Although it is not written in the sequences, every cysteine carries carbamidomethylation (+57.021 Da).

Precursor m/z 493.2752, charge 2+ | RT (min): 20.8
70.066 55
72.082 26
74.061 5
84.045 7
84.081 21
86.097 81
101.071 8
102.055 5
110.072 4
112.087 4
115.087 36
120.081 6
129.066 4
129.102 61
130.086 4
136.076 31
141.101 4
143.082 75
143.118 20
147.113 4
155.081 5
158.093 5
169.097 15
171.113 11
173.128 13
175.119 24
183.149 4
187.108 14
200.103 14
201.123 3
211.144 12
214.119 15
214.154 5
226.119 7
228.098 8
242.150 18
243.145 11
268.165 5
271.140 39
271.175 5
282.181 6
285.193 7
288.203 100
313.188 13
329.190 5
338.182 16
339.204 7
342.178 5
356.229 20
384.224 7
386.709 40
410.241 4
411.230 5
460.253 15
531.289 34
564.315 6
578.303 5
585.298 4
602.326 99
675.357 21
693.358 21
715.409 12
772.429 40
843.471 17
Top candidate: AAAGIAAGDLR
Certainty: 99%
Calculated mass: 984.5352 Da
Precursor error: +0.6 ppm
Protein match: Methyl accepting chemotaxis protein (mcp, Q1D8X3)
Protein's organism: Myxococcus xanthus
Observed mass: 984.536 Da
Identified fragments: 86.097 = immonium L/I | 101.071 = int AG-28 | 112.087 = immonium R-17 | 115.087 = a2 | 129.066 = int AG | 143.082 = b2 | 143.118 = int GI-28 | 158.093 = y1-17 | 171.113 = int GI | 175.119 = y1 | 200.103 = int AAG | 214.119 = b3 | 242.150 = int AGI | 243.145 = a4 | 271.140 = b4 | 271.175 = y2-17 | 288.203 = y2 | 313.188 = int AAGI | 356.229 = a5 | 384.224 = b5 | 460.253 = y4 | 531.289 = y5 | 585.298 = y6-17 | 602.326 = y6 | 715.409 = y7 | 772.429 = y8 | 843.471 = y9

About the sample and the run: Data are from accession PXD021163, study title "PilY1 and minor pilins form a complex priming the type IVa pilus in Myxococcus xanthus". Sample species: Myxococcus xanthus DK 1622. Experimental condition: strain: DK1622 derivative. Proteolysis: trypsin. Run on Q Exactive.